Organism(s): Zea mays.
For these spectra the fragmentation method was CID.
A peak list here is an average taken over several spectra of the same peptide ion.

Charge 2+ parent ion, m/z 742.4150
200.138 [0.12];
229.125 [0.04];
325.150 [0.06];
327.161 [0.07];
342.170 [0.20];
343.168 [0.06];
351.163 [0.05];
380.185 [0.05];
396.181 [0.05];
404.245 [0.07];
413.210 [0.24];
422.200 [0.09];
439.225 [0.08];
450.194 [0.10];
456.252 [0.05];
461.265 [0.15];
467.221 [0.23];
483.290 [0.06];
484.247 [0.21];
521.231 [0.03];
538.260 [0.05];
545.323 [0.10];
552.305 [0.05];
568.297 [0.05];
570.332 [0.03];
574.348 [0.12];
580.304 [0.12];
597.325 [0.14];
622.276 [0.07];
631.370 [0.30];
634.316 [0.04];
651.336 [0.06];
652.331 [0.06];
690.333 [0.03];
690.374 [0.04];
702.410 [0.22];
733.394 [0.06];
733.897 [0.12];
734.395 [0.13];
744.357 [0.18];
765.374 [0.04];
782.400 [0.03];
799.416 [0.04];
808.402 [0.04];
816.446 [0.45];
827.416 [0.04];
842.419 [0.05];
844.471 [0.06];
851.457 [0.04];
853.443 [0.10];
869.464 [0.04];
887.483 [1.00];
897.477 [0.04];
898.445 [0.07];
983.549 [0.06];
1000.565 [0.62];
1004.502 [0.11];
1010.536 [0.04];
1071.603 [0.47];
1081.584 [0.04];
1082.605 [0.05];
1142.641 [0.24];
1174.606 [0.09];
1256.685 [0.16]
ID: NLNAALANAGLGGSIK (0.99)
Mods: none
Molecular formula: C63H110N20O21
Calculated monoisotopic mass: 1482.8154 Da
Protein: Glucan endo-1,3-beta-glucosidase, acidic isoform (P49237)
Marked peaks: 200.14 (a(2)+), 325.15 (b(3)-NH3+), 342.17 (b(3)+), 343.17 (b(3)+ M+1), 396.18 (b(4)-NH3+), 404.25 (y(4)+), 413.21 (b(4)+), 456.25 (a(5)+), 461.27 (y(5)+), 467.22 (b(5)-NH3+), 484.25 (b(5)+), 574.35 (y(6)+), 580.30 (b(6)-NH3+), 597.33 (b(6)+), 631.37 (y(7)+), 651.34 (b(7)-NH3+), 702.41 (y(8)+), 733.39 (prec-H2O++), 733.90 (prec-NH3++), 734.40 (prec-NH3++ M+1), 765.37 (b(8)-NH3+), 782.40 (b(8)+), 799.42 (y(9)-NH3+), 816.45 (y(9)+), 853.44 (b(9)+), 869.46 (y(10)-H2O+), 887.48 (y(10)+), 983.55 (y(11)-NH3+), 1000.57 (y(11)+), 1071.60 (y(12)+), 1142.64 (y(13)+), 1256.69 (y(14)+)